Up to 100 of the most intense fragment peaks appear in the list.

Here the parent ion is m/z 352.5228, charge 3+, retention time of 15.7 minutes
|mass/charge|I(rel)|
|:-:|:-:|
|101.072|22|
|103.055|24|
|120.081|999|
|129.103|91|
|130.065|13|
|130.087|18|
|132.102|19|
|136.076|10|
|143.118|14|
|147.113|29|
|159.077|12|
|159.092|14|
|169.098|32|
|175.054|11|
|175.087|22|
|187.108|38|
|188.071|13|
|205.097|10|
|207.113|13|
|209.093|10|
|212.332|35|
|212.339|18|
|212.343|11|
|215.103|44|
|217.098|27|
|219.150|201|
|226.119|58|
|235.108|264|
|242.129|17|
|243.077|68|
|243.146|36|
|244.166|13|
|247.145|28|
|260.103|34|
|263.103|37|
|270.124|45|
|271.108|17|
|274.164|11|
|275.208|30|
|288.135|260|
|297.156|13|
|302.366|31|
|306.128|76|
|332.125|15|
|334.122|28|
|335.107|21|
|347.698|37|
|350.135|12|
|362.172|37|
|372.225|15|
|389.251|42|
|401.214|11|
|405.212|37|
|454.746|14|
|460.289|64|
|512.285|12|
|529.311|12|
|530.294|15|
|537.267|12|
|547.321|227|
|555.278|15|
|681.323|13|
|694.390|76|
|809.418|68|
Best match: FVDFSANKK
Est. probability: 99%
PTMs: none
Elemental formula: C49H74N12O14
Calculated monoisotopic mass: 1054.5447 Da
Precursor mass error: +1.7 ppm
Share of listed intensity explained: 72%
Bond coverage: 8 of 8
Residues the ladder does not order: none
Ions assigned: y1 (147.113), y2 (275.208), y3 (389.251), y4 (460.289), y5 (547.321), y5 2+ (274.164), y6 (694.390), y6 2+ (347.698), y7 (809.418), y7 2+ (405.212), y8 2+ (454.746), b2 (247.145), b3 (362.172), y1-H2O (129.103), y1-NH3 (130.087), y3-NH3 (372.225), y5-H2O (529.311), y5-NH3 (530.294), a2 (219.150), int(SA) (159.077), int(VD-CO) (187.108), int(FS-CO) (207.113), int(VD) (215.103), int(FS-H2O) (217.098), int(FS) (235.108), int(NK) (243.146), int(DF) (263.103), int(DFS-H2O) (332.125), int(DFS) (350.135), int(SANK) (401.214), imm. F (120.081)

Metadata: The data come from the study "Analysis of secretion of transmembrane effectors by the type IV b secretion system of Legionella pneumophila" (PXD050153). The material is from Legionella pneumophila. Sucrose gradient membrane fractionation into 12 fractions, optional 8 M urea extraction, SDS-PAGE, in-gel trypsin/chymotrypsin digestion; Easy-nLC 1200 reversed phase 57 or 87 min gradient, Q Exactive HF data-dependent HCD. Digest: trypsin. The fragments were produced by HCD.